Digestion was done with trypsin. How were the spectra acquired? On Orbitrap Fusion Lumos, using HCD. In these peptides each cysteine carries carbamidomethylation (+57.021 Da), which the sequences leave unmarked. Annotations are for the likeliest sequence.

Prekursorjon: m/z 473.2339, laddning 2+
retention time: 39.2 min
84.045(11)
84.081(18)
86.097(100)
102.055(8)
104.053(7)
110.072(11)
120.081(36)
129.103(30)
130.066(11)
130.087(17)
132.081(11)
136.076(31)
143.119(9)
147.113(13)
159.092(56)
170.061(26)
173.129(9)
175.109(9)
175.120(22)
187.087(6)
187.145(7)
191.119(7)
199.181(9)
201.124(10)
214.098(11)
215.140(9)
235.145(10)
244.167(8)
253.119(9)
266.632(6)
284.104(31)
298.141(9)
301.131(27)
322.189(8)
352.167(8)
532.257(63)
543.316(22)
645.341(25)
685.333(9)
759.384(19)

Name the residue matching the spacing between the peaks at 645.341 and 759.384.
The gap equals 114.043 and corresponds to asparagine (N), which has a residue mass of 114.043.

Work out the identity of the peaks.
84.045: E-H2O immonium; 86.097: L/I immonium; 102.055: E immonium; 104.053: M immonium; 159.092: W immonium; 175.120: y1; 266.632: y4++; 284.104: b2-NH3; 301.131: b2; 532.257: y4; 645.341: y5; 759.384: y6

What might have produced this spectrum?
WNLPMER - high

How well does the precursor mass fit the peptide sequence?
We calculate m/z 473.2342, so the error is -0.6 ppm.